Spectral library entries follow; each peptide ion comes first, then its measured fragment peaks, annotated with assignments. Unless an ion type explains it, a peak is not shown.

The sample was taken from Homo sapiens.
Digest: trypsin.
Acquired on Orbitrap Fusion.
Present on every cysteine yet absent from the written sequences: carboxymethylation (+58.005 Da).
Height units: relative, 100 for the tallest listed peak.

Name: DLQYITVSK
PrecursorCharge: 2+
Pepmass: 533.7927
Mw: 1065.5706
m/z	RelativeIntensity	assignment
129.102	12	y1-H2O+
130.086	5	y1-NH3+
136.076	4	Imm-Y
147.113	11	y1+
201.124	100	a2+
229.119	18	b2+
234.145	22	y2+
277.157	4	int. YI
333.215	12	y3+
357.179	12	b3+
360.194	8	int. YIT-H2O
378.204	6	int. YIT
410.734	20	y7-H2O++
434.264	30	y4+
547.348	19	y5+
710.414	45	y6+
820.461	5	y7-H2O+
821.449	20	y7-NH3+
838.473	23	y7+
Confidence: high, 99%

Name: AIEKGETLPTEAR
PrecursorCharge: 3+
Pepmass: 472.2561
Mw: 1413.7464
m/z	RelativeIntensity	assignment
157.133	18	a2+
175.119	15	y1+
185.128	8	b2+
197.129	7	int. TL-H2O
215.139	11	int. TL
240.135	11	int. EK-H2O
246.157	23	y2+
258.145	7	int. EK
287.154	31	y5++
375.201	10	y3+
416.219	6	int. KGET
476.249	34	y4+
555.291	16	y5-H2O+
573.303	100	y5+
628.336	8	b6+
711.371	18	b7-H2O+
729.383	25	b7+
Confidence: high, 99%

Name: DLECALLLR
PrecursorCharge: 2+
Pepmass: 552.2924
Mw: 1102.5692
m/z	RelativeIntensity	assignment
175.120	9	y1+
201.124	100	a2+
229.119	28	b2+
288.205	12	y2+
358.164	6	b3+
401.288	16	y3+
514.373	12	y4+
585.414	19	y5+
746.429	60	y6+
857.454	7	y7-H2O+
875.470	60	y7+
Confidence: high, 99%

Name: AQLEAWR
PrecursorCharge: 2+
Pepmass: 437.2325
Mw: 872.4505
m/z	RelativeIntensity	assignment
158.093	5	y1-NH3+
159.092	17	Imm-W
175.119	23	y1+
183.077	31	b2-NH3+
200.103	42	b2+
243.135	5	int. LE
258.124	4	int. AW
314.173	4	int. LEA
344.173	10	y2-NH3+
361.200	8	y2+
392.711	7	y6-H2O++
415.211	7	y3-NH3+
432.241	33	y3+
543.271	7	y4-H2O+
561.282	41	y4+
674.367	100	y5+
785.400	25	y6-NH3+
Confidence: high, 99%